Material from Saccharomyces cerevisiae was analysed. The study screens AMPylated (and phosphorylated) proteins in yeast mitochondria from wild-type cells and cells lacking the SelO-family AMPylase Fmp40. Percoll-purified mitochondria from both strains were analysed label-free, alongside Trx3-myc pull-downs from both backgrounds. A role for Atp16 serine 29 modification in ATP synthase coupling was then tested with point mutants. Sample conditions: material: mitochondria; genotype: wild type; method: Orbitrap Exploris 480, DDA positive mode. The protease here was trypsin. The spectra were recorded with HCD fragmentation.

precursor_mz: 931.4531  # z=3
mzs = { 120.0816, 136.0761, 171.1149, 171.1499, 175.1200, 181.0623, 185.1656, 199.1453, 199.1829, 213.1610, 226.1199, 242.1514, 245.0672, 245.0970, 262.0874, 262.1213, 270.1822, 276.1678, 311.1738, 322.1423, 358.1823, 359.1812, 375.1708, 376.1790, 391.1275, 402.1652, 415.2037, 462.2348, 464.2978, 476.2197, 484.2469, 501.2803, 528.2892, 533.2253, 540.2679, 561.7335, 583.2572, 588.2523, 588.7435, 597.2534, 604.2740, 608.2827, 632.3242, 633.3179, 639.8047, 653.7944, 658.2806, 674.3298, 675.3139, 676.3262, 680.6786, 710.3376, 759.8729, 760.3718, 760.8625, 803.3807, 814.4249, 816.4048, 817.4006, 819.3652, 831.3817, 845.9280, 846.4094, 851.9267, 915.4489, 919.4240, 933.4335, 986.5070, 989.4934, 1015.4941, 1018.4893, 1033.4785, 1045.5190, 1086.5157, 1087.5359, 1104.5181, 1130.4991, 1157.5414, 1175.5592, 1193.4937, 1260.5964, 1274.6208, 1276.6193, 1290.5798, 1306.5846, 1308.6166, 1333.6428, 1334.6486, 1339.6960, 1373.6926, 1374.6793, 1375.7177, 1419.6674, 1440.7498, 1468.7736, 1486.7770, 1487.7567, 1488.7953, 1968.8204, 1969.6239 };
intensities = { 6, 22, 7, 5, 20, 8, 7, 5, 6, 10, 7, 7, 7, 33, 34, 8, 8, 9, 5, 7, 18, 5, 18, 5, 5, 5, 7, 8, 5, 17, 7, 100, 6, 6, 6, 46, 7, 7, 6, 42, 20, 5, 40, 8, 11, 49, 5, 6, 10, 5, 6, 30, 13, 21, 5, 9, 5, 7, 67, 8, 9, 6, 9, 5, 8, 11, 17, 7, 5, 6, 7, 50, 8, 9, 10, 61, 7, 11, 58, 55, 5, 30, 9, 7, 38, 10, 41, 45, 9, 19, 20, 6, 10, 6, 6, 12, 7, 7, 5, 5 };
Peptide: NM[Oxidation]ITGAAQM[Oxidation]DGAIIVVAATDGQMPQTR
Confidence: confident, 99%
PTMs: oxidation on M2 and oxidation on M9 | Bonds covered: 19 of 26 | Protein match: Elongation factor Tu, mitochondrial (TUF1, P02992) | Protein positions: 127-153 | Observed mass: 2791.337 Da
Peaks accounted for:
m/z 171.1149: int(VA)
m/z 171.1499: int(VV-28)
m/z 175.1200: y1
m/z 185.1656: int(IV-28)
m/z 199.1453: int(VV)
m/z 213.1610: int(IV)
m/z 226.1199: int(PQ)
m/z 242.1514: int(GAI)
m/z 262.0874: b2
m/z 270.1822: int(VVA)
m/z 276.1678: y2
m/z 311.1738: b3-64
m/z 375.1708: b3
m/z 391.1275: int(QM[Oxidation]D)
m/z 402.1652: int(TDGQ)
m/z 476.2197: b4
m/z 484.2469: y4-17
m/z 501.2803: y4
m/z 604.2740: b6
m/z 632.3242: y5
m/z 658.2806: b7-17
m/z 675.3139: b7
m/z 760.3718: y6
m/z 803.3807: b8
m/z 817.4006: y7
m/z 1033.4785: y9
m/z 1086.5157: y10-18
m/z 1104.5181: y10
m/z 1157.5414: y11-18
m/z 1175.5592: y11
m/z 1193.4937: b12
m/z 1274.6208: y12
m/z 1306.5846: b13
m/z 1373.6926: y13
m/z 1419.6674: b14
m/z 1468.7736: y14-18
m/z 1486.7770: y14